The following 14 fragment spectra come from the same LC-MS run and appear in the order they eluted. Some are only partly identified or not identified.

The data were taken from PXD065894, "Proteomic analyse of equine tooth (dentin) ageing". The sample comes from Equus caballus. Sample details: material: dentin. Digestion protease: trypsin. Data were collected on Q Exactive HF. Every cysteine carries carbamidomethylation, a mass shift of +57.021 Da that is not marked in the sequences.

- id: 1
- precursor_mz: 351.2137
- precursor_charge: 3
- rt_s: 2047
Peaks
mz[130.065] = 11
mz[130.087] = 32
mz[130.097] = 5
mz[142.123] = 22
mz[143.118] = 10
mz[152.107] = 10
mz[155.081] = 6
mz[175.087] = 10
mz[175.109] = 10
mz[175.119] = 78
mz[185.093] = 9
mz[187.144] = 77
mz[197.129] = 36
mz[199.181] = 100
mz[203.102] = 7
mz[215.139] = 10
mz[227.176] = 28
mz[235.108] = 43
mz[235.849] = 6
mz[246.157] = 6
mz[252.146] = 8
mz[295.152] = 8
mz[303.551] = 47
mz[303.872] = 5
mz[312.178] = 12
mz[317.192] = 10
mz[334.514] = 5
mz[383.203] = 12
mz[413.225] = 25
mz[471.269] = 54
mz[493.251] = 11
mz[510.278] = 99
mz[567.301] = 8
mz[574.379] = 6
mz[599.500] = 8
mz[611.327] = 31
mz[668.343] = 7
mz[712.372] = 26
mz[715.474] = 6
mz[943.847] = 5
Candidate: LLLTTPTHR
Posterior probability: 0.99
PTMs: none | Error: +0.7 ppm | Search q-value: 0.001 | Observed mass: 1050.619 Da
Ion assignments:
TT-28 internal	175.109
y1	175.119
TT-18 internal	185.093
LT-28 internal	187.144
LT-18 internal	197.129
a2	199.181
TT internal	203.102
LT internal	215.139
b2	227.176
y2-17	295.152
y2	312.178
y3	413.225
y4-17	493.251
y4	510.278
y5	611.327
y6	712.372

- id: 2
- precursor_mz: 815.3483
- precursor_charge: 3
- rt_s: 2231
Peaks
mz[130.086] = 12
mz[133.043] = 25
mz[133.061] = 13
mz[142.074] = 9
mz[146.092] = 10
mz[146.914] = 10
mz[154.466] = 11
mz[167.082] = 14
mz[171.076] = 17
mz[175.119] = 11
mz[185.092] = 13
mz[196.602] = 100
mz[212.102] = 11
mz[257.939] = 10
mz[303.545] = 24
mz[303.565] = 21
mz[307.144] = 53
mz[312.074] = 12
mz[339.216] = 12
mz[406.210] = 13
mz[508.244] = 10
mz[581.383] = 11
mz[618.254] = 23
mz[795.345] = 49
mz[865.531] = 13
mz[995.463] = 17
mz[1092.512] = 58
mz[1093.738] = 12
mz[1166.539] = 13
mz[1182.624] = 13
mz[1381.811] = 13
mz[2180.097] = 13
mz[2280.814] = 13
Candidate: DCKDVDECTTQPSICGTAVCK
Posterior probability: 0.90
PTMs: only the fixed ones | Error: +4.4 ppm | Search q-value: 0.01 | Observed mass: 2443.023 Da
Ion assignments:
y1-17	130.086
imm C(cam)	133.043
y2	307.144
y3	406.210
b5	618.254
y7	795.345
y9	995.463
y10	1092.512

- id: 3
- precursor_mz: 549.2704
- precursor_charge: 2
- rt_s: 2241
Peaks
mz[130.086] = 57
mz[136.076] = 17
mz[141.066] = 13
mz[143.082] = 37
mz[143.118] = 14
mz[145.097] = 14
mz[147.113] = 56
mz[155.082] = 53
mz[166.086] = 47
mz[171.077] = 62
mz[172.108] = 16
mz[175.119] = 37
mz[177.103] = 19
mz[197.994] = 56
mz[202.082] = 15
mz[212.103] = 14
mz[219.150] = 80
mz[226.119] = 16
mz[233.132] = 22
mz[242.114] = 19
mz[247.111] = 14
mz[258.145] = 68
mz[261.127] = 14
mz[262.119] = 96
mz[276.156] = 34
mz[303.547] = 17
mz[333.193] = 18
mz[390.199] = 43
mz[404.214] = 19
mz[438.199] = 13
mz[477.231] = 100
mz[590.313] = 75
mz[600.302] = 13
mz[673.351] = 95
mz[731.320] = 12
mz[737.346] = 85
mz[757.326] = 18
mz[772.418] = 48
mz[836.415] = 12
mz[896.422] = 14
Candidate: GGFVM(ox)LSNEK
Posterior probability: 0.99
PTMs: oxidation on M5 | Error: +3.6 ppm | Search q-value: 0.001 | Observed mass: 1096.526 Da
Ion assignments:
y1-17	130.086
y1	147.113
SN internal	202.082
M(ox)L-28 internal	233.132
VM(ox) internal	247.111
y2-18	258.145
M(ox)L internal	261.127
b3	262.119
y2	276.156
y3	390.199
y4	477.231
y5	590.313
y6-64	673.351
y6	737.346
y7-64	772.418
y7	836.415

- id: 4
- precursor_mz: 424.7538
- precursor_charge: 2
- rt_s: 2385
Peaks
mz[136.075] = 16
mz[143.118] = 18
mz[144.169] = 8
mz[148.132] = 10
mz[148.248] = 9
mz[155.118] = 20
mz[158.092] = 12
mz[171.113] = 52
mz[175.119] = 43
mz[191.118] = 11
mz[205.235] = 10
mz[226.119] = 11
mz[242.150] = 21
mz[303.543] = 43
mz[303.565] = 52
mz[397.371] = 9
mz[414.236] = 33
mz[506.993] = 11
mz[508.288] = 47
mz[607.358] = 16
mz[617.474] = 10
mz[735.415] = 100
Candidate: IGAVGLYR
Posterior probability: 0.90
PTMs: none | Error: +1.7 ppm | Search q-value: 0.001 | Observed mass: 847.493 Da
Ion assignments:
imm Y	136.075
a2	143.118
y1-17	158.092
b2	171.113
y1	175.119
b3	242.150
y4	508.288
y5	607.358
y7	735.415

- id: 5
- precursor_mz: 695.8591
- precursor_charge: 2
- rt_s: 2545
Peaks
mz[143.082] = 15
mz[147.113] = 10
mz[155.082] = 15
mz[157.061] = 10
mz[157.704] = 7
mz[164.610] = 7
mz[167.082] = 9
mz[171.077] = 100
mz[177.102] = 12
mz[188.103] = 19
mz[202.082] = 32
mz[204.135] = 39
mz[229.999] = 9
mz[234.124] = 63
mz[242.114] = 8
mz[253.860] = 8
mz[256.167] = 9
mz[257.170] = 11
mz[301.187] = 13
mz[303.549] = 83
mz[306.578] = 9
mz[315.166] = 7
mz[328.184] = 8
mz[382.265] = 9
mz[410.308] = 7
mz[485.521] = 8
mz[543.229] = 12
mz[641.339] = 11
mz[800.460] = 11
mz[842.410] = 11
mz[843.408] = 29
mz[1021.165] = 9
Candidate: unknown
Observed mass: 1389.704 Da

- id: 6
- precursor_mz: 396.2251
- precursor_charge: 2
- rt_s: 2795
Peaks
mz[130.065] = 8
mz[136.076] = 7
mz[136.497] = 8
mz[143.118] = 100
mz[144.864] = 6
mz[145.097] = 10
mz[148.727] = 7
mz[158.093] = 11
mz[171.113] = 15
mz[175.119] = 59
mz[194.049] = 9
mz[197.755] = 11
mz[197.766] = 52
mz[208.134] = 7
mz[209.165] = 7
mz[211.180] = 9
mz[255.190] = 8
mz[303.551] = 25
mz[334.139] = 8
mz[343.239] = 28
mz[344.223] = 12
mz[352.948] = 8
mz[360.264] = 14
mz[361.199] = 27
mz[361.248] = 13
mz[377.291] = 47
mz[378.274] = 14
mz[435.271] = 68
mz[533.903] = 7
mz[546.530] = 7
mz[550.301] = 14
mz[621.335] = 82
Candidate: AVADFLR
Posterior probability: 0.70
Observed mass: 790.436 Da
Ion assignments:
a2	143.118
y1-17	158.093
b2	171.113
y1	175.119
ADF internal	334.139
y3	435.271
y4	550.301
y5	621.335

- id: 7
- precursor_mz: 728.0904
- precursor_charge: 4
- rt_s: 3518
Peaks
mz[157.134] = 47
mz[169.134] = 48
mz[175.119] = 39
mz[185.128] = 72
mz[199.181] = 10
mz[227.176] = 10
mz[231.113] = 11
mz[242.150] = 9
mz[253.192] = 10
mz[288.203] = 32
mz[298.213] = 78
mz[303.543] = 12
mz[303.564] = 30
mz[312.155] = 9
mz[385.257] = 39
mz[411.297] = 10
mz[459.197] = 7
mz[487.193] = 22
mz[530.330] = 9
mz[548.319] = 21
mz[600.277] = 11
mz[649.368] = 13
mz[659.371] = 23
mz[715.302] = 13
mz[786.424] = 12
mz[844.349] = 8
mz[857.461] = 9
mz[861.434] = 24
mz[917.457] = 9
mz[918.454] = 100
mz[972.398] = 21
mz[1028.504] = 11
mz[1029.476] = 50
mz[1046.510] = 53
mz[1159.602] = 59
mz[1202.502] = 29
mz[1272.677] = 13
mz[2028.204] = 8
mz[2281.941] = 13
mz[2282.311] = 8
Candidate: DSFHLDEQFTVPVDM(ox)M(ox)QAHTYPLR
Posterior probability: 0.99
PTMs: oxidation on M15 and oxidation on M16 | Error: +5.7 ppm | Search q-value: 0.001 | Observed mass: 2908.332 Da
Ion assignments:
y1	175.119
y2	288.203
PVD internal	312.155
y3	385.257
a4	459.197
b4	487.193
y4	548.319
b5	600.277
y5	649.368
b6	715.302
y6	786.424
b7	844.349
y7	857.461
b8	972.398
b10-18	1202.502

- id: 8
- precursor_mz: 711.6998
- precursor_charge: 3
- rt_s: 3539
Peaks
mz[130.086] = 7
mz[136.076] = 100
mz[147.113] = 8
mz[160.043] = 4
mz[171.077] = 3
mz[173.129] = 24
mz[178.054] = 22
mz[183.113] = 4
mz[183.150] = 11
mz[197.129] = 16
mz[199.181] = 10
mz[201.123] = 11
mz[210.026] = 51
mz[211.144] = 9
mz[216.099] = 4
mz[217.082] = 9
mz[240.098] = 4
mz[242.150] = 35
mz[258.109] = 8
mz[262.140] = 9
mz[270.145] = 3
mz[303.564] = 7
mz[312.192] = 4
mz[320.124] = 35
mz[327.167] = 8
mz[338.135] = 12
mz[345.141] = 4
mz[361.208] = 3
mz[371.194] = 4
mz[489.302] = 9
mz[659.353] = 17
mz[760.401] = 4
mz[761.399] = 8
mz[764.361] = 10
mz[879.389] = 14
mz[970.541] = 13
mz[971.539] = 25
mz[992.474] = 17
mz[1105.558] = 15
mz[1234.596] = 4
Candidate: GALLSLSEQELLDCDKVDK
Posterior probability: 0.99
PTMs: only the fixed ones | Error: +4.9 ppm | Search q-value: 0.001 | Observed mass: 2132.078 Da
Ion assignments:
y1-17	130.086
y1	147.113
b3	242.150
y2	262.140
SEQ internal	345.141
y3	361.208
QEL internal	371.194
y4	489.302
y6	764.361
y7	879.389
y8	992.474
y9	1105.558
y10	1234.596

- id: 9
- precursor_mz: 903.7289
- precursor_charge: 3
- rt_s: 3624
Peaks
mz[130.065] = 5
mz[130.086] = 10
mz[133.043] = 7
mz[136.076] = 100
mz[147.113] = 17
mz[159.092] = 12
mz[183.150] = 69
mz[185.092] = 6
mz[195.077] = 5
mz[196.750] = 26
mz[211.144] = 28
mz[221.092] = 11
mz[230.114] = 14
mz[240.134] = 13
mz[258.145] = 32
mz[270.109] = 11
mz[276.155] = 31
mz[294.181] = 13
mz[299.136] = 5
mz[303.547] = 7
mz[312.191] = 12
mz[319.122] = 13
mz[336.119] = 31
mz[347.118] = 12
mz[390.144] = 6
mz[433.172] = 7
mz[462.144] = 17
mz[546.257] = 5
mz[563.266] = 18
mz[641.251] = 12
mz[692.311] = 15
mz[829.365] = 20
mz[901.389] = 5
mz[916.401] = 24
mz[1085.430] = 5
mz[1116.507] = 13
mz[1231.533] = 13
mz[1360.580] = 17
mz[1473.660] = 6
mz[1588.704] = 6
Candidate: YGDPITQCWDIEDSISHETADEK
Posterior probability: 0.99
PTMs: only the fixed ones | Error: +3.7 ppm | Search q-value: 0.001 | Observed mass: 2708.165 Da
Ion assignments:
y1-17	130.086
imm C(cam)	133.043
imm Y	136.076
y1	147.113
imm W	159.092
PI-28 internal	183.150
PI internal	211.144
b2	221.092
TQ internal	230.114
y2-18	258.145
GDP internal	270.109
y2	276.155
PIT-18 internal	294.181
PIT internal	312.191
CW-28 internal	319.122
b3	336.119
CW internal	347.118
TQC internal	390.144
b4	433.172
CWD internal	462.144
b5	546.257
y5	563.266
y6	692.311
y7	829.365
y8	916.401
y10	1116.507
y11	1231.533
y12	1360.580
y13	1473.660
y14	1588.704

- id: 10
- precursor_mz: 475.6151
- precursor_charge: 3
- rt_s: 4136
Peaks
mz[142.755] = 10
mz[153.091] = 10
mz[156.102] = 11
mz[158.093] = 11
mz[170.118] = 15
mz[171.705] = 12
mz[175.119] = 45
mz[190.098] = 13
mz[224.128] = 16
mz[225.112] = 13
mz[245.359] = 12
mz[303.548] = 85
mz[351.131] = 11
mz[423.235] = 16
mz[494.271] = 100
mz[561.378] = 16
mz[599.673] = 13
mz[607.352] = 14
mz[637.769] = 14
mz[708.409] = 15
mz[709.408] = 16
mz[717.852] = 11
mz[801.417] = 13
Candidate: KFSLLQTLATFR
Posterior probability: 0.90
PTMs: none | Error: +3.3 ppm | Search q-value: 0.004 | Observed mass: 1423.823 Da
Ion assignments:
y1-17	158.093
y1	175.119
y3	423.235
y4	494.271
y5	607.352
y6	708.409

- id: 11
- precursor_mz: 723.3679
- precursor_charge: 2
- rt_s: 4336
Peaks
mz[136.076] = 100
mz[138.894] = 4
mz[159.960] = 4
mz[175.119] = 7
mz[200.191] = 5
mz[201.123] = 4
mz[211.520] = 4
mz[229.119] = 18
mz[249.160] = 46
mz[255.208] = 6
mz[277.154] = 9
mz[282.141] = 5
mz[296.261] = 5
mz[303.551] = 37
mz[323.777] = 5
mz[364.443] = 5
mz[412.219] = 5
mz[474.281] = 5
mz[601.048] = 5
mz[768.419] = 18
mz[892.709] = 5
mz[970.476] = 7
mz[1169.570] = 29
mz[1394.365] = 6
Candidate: YLAQSDFFWLR
Posterior probability: 0.99
PTMs: none | Error: +5.1 ppm | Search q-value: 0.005 | Observed mass: 1444.721 Da
Ion assignments:
imm Y	136.076
y1	175.119
a2	249.160
b2	277.154
y3	474.281
y5	768.419
y7	970.476
y9	1169.570

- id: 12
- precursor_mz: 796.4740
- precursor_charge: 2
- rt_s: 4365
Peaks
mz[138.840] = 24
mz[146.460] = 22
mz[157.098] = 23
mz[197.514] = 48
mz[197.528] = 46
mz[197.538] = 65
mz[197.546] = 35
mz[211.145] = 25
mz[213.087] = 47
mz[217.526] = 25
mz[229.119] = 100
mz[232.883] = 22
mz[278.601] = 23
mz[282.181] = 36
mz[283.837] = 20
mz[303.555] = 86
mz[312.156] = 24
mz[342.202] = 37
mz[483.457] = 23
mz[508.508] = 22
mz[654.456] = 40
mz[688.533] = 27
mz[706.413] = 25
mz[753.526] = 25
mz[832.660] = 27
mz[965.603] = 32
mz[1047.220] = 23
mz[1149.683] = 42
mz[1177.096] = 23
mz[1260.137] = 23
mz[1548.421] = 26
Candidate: LDLTPSPDVPLAILK
Posterior probability: 0.90
PTMs: none | Error: +6.4 ppm | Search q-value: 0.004 | Observed mass: 1590.933 Da
Ion assignments:
b2	229.119
PLA internal	282.181
PDV internal	312.156
b3	342.202
y6	654.456
y7	753.526
y9	965.603
y11	1149.683

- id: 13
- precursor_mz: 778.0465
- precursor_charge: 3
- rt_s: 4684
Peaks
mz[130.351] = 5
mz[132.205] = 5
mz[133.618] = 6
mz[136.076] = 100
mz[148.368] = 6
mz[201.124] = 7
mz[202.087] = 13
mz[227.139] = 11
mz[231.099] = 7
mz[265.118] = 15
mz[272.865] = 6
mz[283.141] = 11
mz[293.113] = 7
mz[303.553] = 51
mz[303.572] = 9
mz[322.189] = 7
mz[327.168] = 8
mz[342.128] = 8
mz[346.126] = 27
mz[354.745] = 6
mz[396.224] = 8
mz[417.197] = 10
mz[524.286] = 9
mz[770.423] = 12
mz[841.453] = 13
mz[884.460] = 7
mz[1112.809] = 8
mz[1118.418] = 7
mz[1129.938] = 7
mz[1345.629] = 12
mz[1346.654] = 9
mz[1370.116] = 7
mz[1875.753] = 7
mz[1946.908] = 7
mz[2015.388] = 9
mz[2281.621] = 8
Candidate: TEDVFPQGLPDEYAFVTTFR
Posterior probability: 0.90
PTMs: none | Error: +5.0 ppm | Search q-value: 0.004 | Observed mass: 2331.118 Da
Ion assignments:
imm Y	136.076
VT internal	201.124
b2	231.099
EY-28 internal	265.118
PQG internal	283.141
EY internal	293.113
y2	322.189
b3	346.126
PQGL internal	396.224
y4	524.286
y6	770.423
y7	841.453

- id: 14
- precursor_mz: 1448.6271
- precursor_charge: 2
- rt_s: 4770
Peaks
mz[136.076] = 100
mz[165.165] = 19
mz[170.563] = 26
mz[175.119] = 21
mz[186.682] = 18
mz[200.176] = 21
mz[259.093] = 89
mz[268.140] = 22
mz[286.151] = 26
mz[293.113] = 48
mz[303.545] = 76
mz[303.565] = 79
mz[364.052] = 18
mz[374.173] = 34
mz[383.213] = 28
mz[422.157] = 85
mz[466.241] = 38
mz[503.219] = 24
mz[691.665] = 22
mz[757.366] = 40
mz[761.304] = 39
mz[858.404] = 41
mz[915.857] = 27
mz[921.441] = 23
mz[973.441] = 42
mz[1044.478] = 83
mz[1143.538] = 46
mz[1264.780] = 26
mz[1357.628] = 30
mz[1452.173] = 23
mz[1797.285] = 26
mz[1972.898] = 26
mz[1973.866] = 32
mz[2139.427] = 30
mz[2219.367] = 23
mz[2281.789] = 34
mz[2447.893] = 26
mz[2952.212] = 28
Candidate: (pyro)-QVYEEEYGSNLEDDVVADTSGFYQR
Posterior probability: 0.99
PTMs: cyclisation to pyroglutamate on the N-terminus | Error: +1.3 ppm | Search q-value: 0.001 | Observed mass: 2895.240 Da
Ion assignments:
imm Y	136.076
y1	175.119
EE internal	259.093
y2-17	286.151
YE internal	293.113
b3	374.173
YEE internal	422.157
y3	466.241
b4	503.219
y6	757.366
b6	761.304
y7	858.404
y8	973.441
y9	1044.478
y10	1143.538
y12	1357.628
y18	1972.898